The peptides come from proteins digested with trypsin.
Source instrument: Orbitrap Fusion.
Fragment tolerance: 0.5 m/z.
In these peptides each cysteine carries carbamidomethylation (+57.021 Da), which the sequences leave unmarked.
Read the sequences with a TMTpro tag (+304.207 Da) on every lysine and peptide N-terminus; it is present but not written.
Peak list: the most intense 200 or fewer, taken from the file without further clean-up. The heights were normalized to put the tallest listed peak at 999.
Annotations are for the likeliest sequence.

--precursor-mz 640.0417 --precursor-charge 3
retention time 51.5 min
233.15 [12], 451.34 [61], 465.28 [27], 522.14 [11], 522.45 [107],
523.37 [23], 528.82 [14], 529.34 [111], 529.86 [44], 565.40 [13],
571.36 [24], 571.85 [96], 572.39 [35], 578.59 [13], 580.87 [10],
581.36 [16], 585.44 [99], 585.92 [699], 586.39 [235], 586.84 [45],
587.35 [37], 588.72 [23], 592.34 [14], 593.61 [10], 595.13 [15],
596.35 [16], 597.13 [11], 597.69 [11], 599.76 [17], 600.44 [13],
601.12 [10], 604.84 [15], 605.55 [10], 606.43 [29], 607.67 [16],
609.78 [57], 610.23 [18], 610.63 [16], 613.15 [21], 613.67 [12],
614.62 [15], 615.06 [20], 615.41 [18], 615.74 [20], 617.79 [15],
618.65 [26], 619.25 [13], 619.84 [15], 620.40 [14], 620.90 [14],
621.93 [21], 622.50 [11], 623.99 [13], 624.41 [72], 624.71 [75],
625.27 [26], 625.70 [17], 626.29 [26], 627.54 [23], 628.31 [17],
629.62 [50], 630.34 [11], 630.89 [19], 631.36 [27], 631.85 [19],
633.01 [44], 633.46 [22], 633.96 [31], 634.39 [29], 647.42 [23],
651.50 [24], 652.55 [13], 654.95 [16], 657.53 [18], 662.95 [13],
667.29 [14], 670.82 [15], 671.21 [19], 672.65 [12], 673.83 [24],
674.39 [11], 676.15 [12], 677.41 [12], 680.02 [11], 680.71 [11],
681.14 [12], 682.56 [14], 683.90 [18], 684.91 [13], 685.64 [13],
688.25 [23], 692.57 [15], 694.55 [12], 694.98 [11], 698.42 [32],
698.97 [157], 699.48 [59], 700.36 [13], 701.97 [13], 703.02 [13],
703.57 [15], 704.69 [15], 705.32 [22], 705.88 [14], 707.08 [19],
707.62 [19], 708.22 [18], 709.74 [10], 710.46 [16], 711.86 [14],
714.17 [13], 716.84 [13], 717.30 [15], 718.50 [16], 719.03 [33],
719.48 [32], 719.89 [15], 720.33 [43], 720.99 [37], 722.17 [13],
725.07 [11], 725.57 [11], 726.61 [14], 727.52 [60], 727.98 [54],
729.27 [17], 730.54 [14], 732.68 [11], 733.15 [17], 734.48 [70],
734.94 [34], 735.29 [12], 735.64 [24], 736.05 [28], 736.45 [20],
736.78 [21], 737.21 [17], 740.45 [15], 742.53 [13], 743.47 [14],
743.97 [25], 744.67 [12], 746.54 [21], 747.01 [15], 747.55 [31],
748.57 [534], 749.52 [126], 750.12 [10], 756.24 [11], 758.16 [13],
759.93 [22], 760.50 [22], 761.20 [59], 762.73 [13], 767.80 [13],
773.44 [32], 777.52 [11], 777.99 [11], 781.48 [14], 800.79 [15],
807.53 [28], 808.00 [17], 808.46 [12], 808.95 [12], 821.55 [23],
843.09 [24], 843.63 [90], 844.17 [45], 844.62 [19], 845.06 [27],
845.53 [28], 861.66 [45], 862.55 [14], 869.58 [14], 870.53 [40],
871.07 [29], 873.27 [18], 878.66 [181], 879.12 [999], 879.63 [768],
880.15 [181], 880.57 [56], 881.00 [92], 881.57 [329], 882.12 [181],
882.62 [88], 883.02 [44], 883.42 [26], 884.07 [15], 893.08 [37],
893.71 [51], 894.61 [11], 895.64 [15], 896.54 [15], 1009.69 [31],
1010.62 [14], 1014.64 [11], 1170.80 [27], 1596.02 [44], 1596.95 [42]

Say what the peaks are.
451.34	y1
522.45	y2
651.50	y3
748.57	y4
861.66	y5
727.52	y7^2
465.28	b1
529.34	b3^2
1170.80	b4
585.92	b4^2
698.97	b6^2
734.48	b7^2
633.46	y3-H2O
843.63	y5-H2O
523.37	y2 M+1
652.55	y3 M+1
749.52	y4 M+1
862.55	y5 M+1

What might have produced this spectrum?
CCKLPEAK
Confidence: confident, 99%